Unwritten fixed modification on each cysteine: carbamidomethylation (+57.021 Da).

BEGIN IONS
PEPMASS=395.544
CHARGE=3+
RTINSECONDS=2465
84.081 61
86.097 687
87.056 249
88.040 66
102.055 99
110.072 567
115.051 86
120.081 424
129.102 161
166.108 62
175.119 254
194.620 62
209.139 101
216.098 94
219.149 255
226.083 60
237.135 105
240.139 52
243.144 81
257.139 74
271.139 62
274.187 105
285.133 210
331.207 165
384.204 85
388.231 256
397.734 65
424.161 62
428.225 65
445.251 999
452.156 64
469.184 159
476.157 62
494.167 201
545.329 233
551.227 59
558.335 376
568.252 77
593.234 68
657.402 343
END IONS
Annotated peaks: [(175.119, "y1 +R"), (274.187, "y2 +V"), (331.207, "y3 +G"), (166.108, "y3++"), (388.231, "y4 +G"), (194.620, "y4++"), (445.251, "y5 +G"), (558.335, "y6 +L"), (657.402, "y7 +V"), (397.734, "y8++ +H"), (428.225, "y5-NH3"), (226.083, "b2-H2O"), (87.056, "a1"), (216.098, "a2"), (115.051, "int GG"), (209.139, "int HV-CO"), (237.135, "int HV"), (257.139, "int FH-CO"), (271.139, "int GGGV"), (285.133, "int FH"), (384.204, "int FHV"), (86.097, "L/I immonium"), (102.055, "E immonium"), (110.072, "H immonium"), (120.081, "F immonium")]
Hits: {"NEFHVLGGGVR": "almost certain, 99%"}
PTMs: none
Formula: C52H81N17O15
Bonds covered: 8 of 10
Protein: Actin-interacting protein 1 (DPMN_067176, A0A9D4BL51)
Protein positions: 97-107
Measured neutral mass: 1183.610 Da
Order taken from the database: N1-F3

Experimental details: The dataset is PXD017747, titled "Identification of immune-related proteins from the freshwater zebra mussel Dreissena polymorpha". The sample was obtained from Dreissena polymorpha. Digestion of the proteins employed trypsin. Instrument of acquisition: Q Exactive HF.